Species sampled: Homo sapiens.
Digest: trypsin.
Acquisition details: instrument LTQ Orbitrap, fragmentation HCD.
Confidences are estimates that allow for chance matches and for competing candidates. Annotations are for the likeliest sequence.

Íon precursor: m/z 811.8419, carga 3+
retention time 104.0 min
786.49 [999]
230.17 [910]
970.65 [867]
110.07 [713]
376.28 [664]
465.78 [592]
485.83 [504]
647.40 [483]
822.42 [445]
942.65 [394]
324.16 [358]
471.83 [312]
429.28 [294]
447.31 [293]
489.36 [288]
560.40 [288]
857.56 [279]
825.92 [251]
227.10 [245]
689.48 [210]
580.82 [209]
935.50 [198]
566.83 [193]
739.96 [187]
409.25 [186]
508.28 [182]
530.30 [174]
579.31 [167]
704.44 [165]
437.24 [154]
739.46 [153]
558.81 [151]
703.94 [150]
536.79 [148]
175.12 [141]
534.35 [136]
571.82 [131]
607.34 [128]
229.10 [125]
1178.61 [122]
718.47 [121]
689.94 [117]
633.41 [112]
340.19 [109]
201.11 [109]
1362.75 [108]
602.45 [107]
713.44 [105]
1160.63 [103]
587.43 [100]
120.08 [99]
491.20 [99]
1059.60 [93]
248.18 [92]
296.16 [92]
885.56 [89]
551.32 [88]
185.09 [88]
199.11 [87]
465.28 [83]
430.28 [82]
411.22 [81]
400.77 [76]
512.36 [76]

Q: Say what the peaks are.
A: 230.17 (intact tag); 324.16 (internal PPE); 340.19 (internal PEI); 376.28 (y1+); 400.77 (b3++); 411.22 (internal PEIA); 429.28 (b4++); 437.24 (internal LPPE); 447.31 (y2+); 485.83 (b5++); 508.28 (internal PPEIA); 534.35 (b6++); 560.40 (y3+); 579.31 (internal PPEIAA); 587.43 (b1+); 647.40 (b8++); 703.94 (b9++); 704.44 (b9++ M+1); 739.46 (b10++); 739.96 (b10++ M+1); 786.49 (y5+); 857.56 (b4+); 885.56 (y6+); 942.65 (a5+); 970.65 (b5+)

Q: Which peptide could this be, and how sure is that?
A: [TMT6plex]-K[TMT6plex]VNGLPPEIAAVPELAK[TMT6plex] (secure, 99%)
Looks chimeric with: [TMT6plex]-LYSNDIHAIANTYGIEAALR (3+, m/z 812.10): 175.12 (y1+); 430.28 (y4+); 822.42 (b5+); 935.50 (b6+); 1178.61 (y11+); 1362.75 (y13+)